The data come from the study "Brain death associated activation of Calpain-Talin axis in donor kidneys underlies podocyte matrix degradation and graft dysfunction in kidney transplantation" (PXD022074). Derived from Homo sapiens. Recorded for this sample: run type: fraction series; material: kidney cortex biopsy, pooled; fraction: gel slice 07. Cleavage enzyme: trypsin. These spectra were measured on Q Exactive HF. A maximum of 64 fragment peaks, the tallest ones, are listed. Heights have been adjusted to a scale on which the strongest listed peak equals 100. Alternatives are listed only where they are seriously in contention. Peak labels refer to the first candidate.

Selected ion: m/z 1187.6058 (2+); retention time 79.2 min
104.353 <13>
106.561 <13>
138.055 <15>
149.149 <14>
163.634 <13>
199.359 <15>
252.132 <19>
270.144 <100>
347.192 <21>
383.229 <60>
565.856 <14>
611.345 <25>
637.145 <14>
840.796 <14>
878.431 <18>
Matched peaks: b2 270.144, b3 383.229, b5 611.345, y3 347.192, b2-18 252.132
Suggested sequence: [+42.0106]-LNLLDLDYELAEQLDNIAEK (40%)